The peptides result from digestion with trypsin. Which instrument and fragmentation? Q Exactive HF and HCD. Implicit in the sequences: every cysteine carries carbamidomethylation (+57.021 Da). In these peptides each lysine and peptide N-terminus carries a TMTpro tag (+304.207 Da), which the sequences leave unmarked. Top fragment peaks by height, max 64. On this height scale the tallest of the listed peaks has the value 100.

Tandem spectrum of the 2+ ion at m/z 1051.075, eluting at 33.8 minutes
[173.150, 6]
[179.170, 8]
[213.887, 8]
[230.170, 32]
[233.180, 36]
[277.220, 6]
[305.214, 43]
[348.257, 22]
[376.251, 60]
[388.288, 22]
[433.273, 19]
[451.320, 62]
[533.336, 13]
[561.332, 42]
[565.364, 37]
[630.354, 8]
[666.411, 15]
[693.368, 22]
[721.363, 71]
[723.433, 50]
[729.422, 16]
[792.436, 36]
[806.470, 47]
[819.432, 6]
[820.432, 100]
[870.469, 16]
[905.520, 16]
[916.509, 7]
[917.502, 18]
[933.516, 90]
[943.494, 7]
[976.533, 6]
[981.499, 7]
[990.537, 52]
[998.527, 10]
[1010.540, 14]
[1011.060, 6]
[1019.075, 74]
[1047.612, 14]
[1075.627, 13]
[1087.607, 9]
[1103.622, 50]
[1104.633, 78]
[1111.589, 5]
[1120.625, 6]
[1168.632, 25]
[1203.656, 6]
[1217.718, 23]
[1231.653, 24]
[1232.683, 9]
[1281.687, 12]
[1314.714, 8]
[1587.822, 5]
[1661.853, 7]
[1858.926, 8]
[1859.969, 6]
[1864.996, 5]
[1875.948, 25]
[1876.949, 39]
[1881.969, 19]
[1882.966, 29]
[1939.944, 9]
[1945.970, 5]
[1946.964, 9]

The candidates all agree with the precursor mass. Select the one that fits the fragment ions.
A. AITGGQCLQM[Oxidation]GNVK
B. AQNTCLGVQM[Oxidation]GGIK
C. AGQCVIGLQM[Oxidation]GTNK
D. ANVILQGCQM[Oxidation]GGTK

C

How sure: 0.99
Fragment matches:
m/z 305.214: whole tag
m/z 348.257: a1
m/z 376.251: b1
m/z 433.273: b2
m/z 451.320: y1
m/z 533.336: a3
m/z 561.332: b3
m/z 565.364: y2
m/z 666.411: y3
m/z 693.368: a4
m/z 721.363: b4
m/z 723.433: y4
m/z 792.436: a5
m/z 806.470: y5-CH4SO
m/z 820.432: b5
m/z 870.469: y5
m/z 905.520: a6
m/z 933.516: b6
m/z 981.499: y6-NH3
m/z 990.537: b7
m/z 998.527: y6
m/z 1019.075: precursor-CH4SO^2
m/z 1047.612: y7-CH4SO
m/z 1075.627: a8
m/z 1103.622: b8
m/z 1104.633: y8-CH4SO
m/z 1168.632: y8
m/z 1217.718: y9-CH4SO
m/z 1314.714: b10-CH4SO